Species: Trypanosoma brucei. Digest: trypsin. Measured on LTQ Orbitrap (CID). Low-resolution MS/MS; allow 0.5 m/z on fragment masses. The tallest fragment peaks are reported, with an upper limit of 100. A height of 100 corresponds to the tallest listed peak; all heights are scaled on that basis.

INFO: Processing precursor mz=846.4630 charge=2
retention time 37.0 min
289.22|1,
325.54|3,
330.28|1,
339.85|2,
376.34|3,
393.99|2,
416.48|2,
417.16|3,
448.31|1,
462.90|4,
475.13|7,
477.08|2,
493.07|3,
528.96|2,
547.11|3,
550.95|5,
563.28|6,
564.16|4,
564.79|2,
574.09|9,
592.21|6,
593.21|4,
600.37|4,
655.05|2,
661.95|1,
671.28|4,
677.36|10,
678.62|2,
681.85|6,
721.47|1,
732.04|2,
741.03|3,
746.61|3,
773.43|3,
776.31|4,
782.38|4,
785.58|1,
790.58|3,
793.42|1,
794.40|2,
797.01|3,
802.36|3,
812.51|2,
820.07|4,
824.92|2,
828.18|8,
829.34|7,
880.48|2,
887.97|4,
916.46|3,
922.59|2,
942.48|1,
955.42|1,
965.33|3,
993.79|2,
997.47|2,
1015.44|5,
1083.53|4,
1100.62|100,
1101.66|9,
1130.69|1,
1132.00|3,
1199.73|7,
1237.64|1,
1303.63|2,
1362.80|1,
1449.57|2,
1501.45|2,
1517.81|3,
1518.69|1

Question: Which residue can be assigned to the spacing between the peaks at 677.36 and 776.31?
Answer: The residue matching the gap of 98.95 is valine (V), residue mass 99.07.

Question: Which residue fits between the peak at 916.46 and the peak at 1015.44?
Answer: Peak-to-peak difference 98.98; matches valine (V), residue mass 99.07.

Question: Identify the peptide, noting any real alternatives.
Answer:
1. VTEYVPQVVNFIQR: 99%

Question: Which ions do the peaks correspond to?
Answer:
y9	1100.62
y5	677.36
y9 iso1	1101.66
b5-H2O	574.09
y10	1199.73
b4-H2O	475.13
b5	592.21
y11 2+	681.85
y4	563.28
b9	1015.44
y9 2+	550.95
b6-H2O	671.28
y9-NH3	1083.53
y6	776.31
y10 2+	600.37
b8	916.46
b4	493.07
b13	1517.81
y12 2+	746.61
y13 2+	797.01
b9-H2O	997.47
b13 iso1	1518.69

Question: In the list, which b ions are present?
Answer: b4, b5, b8, b9 and b13.

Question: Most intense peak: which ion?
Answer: That peak, m/z 1100.62, is y9: the last 9 residues (PQVVNFIQR), charge 1+.

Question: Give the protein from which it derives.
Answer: cysteine--tRNA ligase (Tb06.3A7.350, Q585F2), residues 263 to 276.